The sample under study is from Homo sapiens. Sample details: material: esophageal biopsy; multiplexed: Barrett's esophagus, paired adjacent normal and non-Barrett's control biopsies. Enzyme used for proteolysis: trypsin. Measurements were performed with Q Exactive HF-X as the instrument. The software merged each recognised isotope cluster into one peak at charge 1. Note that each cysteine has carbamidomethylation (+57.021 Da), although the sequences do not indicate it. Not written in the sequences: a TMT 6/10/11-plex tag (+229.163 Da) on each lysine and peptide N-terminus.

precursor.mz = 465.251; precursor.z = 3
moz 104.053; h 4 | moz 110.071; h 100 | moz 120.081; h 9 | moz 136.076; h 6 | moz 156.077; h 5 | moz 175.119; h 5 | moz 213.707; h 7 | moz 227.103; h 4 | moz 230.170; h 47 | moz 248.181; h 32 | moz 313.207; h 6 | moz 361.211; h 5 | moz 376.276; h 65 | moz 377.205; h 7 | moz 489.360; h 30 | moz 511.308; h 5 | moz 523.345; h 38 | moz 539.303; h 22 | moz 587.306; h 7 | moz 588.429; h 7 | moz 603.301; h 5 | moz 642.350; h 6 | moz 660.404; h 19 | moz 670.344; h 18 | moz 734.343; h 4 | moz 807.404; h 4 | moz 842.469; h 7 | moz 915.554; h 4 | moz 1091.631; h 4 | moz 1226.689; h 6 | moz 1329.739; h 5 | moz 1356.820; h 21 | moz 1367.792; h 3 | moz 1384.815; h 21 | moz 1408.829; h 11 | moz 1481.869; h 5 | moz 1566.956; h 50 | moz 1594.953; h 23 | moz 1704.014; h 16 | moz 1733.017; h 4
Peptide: MPEM(+15.99)HFK (50%); else M(+15.99)PEMHFK (45%)
Protein: Neuroblast differentiation-associated protein AHNAK (AHNAK, Q09666)
Assignments, taking the likeliest candidate:
m/z 376.28: y1
m/z 523.35: y2
m/z 660.40: y3
m/z 361.21: b1
m/z 587.31: b3
m/z 734.34: b4
m/z 670.34: b4-CH4SO
m/z 807.40: b5-CH4SO
m/z 104.05: imm(M)
m/z 110.07: imm(H)
m/z 120.08: imm(F)
m/z 230.17: tag ion